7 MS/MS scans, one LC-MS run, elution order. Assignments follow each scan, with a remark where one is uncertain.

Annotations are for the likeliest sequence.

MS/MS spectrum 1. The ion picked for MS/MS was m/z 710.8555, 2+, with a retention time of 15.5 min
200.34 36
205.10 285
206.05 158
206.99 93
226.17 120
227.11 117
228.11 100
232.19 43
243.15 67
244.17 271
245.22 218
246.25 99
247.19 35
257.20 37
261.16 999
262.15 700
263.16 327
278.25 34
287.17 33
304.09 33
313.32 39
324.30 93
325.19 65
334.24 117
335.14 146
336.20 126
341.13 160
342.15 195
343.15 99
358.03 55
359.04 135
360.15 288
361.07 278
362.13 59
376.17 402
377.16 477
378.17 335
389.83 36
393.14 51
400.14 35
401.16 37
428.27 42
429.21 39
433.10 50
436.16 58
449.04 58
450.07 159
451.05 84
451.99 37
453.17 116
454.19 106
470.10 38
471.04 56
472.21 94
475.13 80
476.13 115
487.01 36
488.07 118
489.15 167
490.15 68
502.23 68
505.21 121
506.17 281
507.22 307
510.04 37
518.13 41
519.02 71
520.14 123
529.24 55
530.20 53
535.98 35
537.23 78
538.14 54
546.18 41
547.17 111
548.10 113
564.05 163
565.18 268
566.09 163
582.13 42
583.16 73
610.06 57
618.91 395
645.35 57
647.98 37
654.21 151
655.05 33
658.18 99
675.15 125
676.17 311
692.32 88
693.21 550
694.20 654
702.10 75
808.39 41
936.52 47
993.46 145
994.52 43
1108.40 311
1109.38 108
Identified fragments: {"476.13": "y4", "547.17": "y5 +A", "808.39": "y8 +SSS", "936.52": "y10 +GA", "993.46": "y11 +G", "1108.40": "y12 +N[+0.9840]", "618.91": "y13^2 +K", "654.21": "y14^2 +A", "313.32": "b3 +IAK", "428.27": "b4 +N[+0.9840]", "244.17": "y2-18", "529.24": "y5-18", "400.14": "a4", "994.52": "y11+i", "1109.38": "y12+i"}
Proposed peptide: IAKN[+0.9840]GGASSSADVSR (99%)
PTMs: deamidation on N4
Elemental formula: C56H97N19O24
Calculated mass: 1419.6954 Da
Protein's organism: Bacillus subtilis

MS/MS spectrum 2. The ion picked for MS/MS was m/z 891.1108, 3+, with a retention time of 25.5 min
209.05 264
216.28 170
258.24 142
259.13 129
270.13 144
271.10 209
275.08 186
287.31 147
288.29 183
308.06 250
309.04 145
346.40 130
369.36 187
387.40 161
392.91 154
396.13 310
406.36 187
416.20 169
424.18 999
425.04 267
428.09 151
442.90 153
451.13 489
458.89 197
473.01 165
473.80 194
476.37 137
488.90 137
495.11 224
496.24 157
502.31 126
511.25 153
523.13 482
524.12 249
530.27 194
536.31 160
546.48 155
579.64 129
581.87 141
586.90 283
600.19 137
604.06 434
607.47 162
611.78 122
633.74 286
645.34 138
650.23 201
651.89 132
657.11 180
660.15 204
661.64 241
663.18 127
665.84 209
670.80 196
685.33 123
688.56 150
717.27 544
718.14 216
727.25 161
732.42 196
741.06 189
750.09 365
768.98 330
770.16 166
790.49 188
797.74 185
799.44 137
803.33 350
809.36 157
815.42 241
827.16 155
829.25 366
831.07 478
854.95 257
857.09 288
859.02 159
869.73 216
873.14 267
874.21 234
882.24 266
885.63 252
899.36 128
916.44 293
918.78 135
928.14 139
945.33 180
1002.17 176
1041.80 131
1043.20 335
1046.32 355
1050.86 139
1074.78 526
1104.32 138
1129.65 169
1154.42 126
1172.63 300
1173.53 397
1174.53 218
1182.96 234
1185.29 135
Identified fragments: {"275.08": "y2 +KK", "604.06": "y5 +EEA", "803.33": "y7 +AQ", "916.44": "y8 +I", "424.18": "b4", "523.13": "b5 +V", "660.15": "b6 +H", "945.33": "b9 +AVD", "1172.63": "b11 +IN", "586.90": "b11^2", "670.80": "b13^2 or y18^3", "425.04": "b4+i"}
Proposed peptide: TNAHVHAVDINPAM[+15.9949]HEIAQEEAKK with an M+2 precursor (98%)
PTMs: oxidation on M14
Elemental formula: C113H181N35O38S
Calculated mass: 2668.3027 Da
Protein's organism: Bacillus subtilis

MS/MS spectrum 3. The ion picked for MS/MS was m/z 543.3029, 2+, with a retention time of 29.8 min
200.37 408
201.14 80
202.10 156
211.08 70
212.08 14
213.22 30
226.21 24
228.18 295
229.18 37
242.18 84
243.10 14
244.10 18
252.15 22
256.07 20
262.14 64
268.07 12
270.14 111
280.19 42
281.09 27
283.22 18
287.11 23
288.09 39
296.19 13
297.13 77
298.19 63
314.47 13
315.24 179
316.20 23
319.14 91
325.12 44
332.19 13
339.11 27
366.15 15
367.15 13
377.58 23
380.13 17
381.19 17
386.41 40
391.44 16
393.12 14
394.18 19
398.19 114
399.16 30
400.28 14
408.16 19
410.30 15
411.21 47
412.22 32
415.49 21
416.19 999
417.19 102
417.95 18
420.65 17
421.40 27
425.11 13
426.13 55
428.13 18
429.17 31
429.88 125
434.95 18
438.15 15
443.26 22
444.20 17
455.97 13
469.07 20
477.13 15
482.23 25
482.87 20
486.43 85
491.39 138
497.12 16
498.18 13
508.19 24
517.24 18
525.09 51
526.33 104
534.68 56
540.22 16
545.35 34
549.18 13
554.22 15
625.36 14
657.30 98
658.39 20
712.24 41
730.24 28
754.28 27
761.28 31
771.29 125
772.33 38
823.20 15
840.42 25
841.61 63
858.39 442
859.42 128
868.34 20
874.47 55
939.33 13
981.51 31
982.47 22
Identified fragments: {"262.14": "y2 +DK", "319.14": "y3 +G", "416.19": "y4 +P", "657.30": "y6 +LK", "771.29": "y7 +N", "858.39": "y8 +S", "429.88": "y8^2", "486.43": "y9^2 +L", "228.18": "b2 +NL", "315.24": "b3 +S", "429.17": "b4 +N", "398.19": "y4-18", "526.33": "y5-18", "840.42": "y8-18", "211.08": "b2-17", "297.13": "b3-18", "411.21": "b4-18", "200.37": "a2", "287.11": "a3", "417.19": "y4+i", "658.39": "y6+i", "772.33": "y7+i", "859.42": "y8+i"}
Proposed peptide: NLSNLKPGDK (99%)
PTMs: none
Elemental formula: C46H80N14O16
Calculated mass: 1084.5877 Da
Protein's organism: Bacillus subtilis
Termini: one end was not made by the enzyme

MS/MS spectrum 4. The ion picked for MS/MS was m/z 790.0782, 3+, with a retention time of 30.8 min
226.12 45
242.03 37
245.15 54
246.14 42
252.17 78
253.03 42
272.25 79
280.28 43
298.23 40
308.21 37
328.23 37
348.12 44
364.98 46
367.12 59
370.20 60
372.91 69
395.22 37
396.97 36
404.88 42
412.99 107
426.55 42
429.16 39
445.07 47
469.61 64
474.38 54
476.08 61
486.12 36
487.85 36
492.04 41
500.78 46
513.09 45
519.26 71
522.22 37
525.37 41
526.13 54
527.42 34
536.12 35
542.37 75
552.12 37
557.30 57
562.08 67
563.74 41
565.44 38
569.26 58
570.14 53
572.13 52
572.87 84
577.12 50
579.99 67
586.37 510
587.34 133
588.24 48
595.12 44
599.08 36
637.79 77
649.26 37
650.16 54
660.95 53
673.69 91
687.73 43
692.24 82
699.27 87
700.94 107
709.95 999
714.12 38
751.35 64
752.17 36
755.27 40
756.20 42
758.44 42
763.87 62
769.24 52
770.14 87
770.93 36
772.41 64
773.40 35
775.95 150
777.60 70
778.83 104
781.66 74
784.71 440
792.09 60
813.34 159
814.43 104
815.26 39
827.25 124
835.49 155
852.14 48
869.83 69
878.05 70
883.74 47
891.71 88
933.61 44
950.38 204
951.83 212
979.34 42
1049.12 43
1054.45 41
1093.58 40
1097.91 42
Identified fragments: {"586.37": "y5", "699.27": "y6 +I", "813.34": "y7 +N", "950.38": "y8 +H", "649.26": "y11^2 +TMD", "709.95": "b12^2", "778.83": "b13^2 +H", "835.49": "b14^2 +N", "891.71": "b15^2 +I", "1054.45": "b9-17", "700.94": "b12-18^2", "587.34": "y5+i", "814.43": "y7+i"}
Proposed peptide: VRRPQN[+0.9840]TFATMDHNIPTVNR (50%); VRRPQ[+0.9840]NTFATMDHNIPTVNR (20%); VRRPQNTFATMDHNIPTVNR with an M+1 precursor (20%)
Deamidation and a 13C precursor both add about 1 Da.
Protein's organism: Bacillus subtilis

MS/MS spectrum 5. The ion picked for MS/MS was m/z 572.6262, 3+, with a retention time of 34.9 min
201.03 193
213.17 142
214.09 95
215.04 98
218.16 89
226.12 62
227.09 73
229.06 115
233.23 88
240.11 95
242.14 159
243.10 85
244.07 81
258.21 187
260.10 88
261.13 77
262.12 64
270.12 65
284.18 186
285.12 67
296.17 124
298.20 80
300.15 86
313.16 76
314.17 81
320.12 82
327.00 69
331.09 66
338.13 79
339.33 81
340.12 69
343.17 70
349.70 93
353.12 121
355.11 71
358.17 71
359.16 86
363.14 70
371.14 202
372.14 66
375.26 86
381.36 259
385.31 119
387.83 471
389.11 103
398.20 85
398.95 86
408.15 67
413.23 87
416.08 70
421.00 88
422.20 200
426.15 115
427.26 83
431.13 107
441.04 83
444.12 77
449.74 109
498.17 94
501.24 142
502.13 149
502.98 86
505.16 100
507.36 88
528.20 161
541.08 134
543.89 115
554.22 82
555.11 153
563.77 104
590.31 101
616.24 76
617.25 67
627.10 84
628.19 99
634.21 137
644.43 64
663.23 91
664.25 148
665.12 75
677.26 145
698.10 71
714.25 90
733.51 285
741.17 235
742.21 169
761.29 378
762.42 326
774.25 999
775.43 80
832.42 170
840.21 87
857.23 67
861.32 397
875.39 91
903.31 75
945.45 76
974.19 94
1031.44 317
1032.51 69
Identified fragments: {"260.10": "y2 +LK", "501.24": "y4 +IQ", "664.25": "y5 +Y", "761.29": "y6 +P", "875.39": "y7 +N", "201.03": "b2 +SL", "338.13": "b3 +H", "498.17": "b4 +C[+57.0215]", "627.10": "b5 +E", "314.17": "b5^2", "741.17": "b6 +N", "840.21": "b7 +V", "371.14": "y3-17 or b6^2", "665.12": "y5+i"}
Proposed peptide: SLHC[+57.0215]ENVNPYIQLK with an M+1 precursor (99%)
PTMs: carbamidomethylation on C4
Elemental formula: C75H119N21O23S
Calculated mass: 1713.8508 Da
Protein's organism: Bacillus subtilis

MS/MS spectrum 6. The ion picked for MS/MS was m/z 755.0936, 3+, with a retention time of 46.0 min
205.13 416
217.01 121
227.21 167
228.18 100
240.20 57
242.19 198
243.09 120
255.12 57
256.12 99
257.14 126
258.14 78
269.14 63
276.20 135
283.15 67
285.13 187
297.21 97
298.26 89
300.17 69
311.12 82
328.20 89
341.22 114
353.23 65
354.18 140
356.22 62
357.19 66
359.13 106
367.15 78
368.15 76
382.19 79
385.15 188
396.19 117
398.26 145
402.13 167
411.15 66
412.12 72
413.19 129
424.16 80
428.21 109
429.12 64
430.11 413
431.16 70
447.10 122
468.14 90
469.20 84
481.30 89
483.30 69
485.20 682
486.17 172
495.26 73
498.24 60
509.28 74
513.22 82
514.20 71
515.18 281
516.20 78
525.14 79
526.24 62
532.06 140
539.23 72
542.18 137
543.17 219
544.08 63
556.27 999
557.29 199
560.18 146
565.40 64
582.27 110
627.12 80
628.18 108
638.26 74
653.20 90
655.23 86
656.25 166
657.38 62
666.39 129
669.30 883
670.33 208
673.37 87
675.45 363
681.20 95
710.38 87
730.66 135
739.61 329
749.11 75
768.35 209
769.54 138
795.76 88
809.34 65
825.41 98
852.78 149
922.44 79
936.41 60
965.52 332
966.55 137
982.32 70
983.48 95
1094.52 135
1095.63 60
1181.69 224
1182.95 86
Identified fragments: {"428.21": "y4", "485.20": "y5 +G", "556.27": "y6 +A", "669.30": "y7 +I", "825.41": "y9 +GV", "413.19": "y9^2", "965.52": "y11 +GT[-18.0106]", "483.30": "y11^2", "1094.52": "y12 +E", "1181.69": "y13 +S", "627.12": "y14^2 +A", "675.45": "y15^2 +P", "739.61": "y16^2 +K", "852.78": "y18^2 +LL", "205.13": "b2 +FG", "276.20": "b3 +A", "447.10": "b5 +GN", "560.18": "b6 +I", "673.37": "b7 +L", "256.12": "y2-18", "257.14": "y2-17", "353.23": "y3-18", "354.18": "y3-17", "411.15": "y4-17", "430.11": "b5-17", "542.18": "b6-18", "543.17": "b6-17", "656.25": "b7-17", "768.35": "y8 or b8-18", "431.16": "b5-17+i", "486.17": "y5+i", "544.08": "b6-17+i", "557.29": "y6+i", "657.38": "b7-17+i", "670.33": "y7+i", "966.55": "y11+i", "1095.63": "y12+i"}
Proposed peptide: FGAGNILLKPASEGT[-18.0106]GVIAGGPVR (55%); FGAGNILLKPAS[-18.0106]EGTGVIAGGPVR (15%); FGAGNILLKPASE[-18.0106]GTGVIAGGPVR (15%)
The site of the modification is ambiguous.
Protein's organism: Bacillus subtilis

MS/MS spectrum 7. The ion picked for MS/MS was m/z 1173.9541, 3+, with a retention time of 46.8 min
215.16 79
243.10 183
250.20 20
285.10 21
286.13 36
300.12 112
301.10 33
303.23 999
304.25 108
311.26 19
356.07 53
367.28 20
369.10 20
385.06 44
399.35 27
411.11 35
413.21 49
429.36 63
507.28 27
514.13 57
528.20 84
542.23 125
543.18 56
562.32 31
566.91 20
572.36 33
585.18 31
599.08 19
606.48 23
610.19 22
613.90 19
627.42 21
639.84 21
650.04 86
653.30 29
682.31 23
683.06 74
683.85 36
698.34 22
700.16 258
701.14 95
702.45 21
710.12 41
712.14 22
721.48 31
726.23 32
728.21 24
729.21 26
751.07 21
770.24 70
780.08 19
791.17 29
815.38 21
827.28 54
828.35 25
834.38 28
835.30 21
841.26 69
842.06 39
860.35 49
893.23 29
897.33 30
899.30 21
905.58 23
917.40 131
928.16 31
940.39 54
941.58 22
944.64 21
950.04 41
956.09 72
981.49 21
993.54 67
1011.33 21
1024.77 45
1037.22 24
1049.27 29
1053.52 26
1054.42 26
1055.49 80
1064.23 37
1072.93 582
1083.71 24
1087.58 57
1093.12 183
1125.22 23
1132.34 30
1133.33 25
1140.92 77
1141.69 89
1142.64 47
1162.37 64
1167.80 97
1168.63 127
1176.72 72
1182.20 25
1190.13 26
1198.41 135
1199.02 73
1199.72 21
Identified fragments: {"303.23": "y2 +KR", "572.36": "y5 +PGD", "700.16": "y6 +Q", "815.38": "y7 +D", "650.04": "y11^2", "1198.41": "y21^2", "1093.12": "y30^3", "243.10": "b2 +IE", "356.07": "b3 +L", "413.21": "b4 +G", "542.23": "b5 +E", "841.26": "b8 +IDA", "940.39": "b9 +V", "1053.52": "b10 +L", "917.40": "b17-18^2 or y25^3", "1072.93": "y19^2 or b30^3", "1167.80": "precursor-18^3", "543.18": "b5+i", "701.14": "y6+i", "941.58": "b9+i"}
Proposed peptide: IELGEIDAVLANHPHIEQAAVVVREDQPGDKR with an M+1 precursor (90%); IELGEIDAVLANHPHIEQ[+0.9840]AAVVVREDQPGDKR (5%)
Deamidation and a 13C precursor both add about 1 Da.
PTMs: none
Elemental formula: C152H248N46O50
Calculated mass: 3517.8277 Da
Protein's organism: Bacillus subtilis

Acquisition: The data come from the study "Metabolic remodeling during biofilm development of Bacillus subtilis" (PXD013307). The sample originates from Bacillus subtilis subsp. subtilis NCIB 3610 = ATCC 6051 = DSM 10. Experimental condition: strain: NCIB 3610; material: pellicle biofilm cells; time: 32 h. Protein cleavage by trypsin. Method used for fragmentation: HCD. Expect fragment mass errors of up to 0.5 m/z.